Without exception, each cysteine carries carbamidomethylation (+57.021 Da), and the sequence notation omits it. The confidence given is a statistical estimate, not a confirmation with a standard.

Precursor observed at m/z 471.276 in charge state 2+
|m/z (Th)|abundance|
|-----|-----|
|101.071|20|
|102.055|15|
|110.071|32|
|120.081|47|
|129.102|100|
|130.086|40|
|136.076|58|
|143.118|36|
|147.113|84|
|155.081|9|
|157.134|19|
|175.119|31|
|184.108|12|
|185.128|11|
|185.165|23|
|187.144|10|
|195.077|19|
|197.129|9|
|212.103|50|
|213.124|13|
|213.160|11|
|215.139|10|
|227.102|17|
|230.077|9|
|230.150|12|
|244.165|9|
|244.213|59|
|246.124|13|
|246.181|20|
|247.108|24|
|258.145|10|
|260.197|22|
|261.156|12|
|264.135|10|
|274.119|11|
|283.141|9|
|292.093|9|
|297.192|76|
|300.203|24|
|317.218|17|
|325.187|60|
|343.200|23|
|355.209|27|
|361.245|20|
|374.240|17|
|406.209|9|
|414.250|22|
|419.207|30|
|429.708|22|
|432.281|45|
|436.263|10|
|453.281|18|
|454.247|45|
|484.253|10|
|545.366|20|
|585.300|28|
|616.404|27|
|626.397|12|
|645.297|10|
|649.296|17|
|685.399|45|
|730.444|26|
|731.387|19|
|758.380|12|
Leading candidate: NPNAIATLK
Certainty: 99%
Also possible: none in contention
PTMs: none; Formula: C41H72N12O13; Calculated monoisotopic mass: 940.5342 Da; Explained intensity: 31%; Backbone bonds with an ion: 8 of 8; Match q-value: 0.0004; Protein match: Protein arginine N-methyltransferase (EHI_158560, C4M7H0); Location: 348-356; Species: Entamoeba histolytica; Precursor neutral mass: 940.537 Da; Stretches of unproven order: none
Peak assignments: y1 = 147.113 | y2 = 260.197 | y3 = 361.245 | y4 = 432.281 | y5 = 545.366 | y6 = 616.404 | y7 = 730.444 | y8++ = 414.250 | b2 = 212.103 | y1-H2O = 129.102 | y1-NH3 = 130.086 | b2-NH3 = 195.077 | a2 = 184.108 | internal-PNA = 283.141

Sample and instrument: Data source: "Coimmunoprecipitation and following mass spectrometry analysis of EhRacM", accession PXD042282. The sample derives from Entamoeba histolytica HM-1:IMSS. Sample details: strain: HM-1:IMSS; material: trophozoites; genotype: HA-EhRacM overexpression; treatment: DSP crosslinking; medium: BIS medium; extract: anti-HA co-immunoprecipitation eluate. Proteolysis was carried out with trypsin. Instrument for these spectra: Orbitrap Fusion Lumos.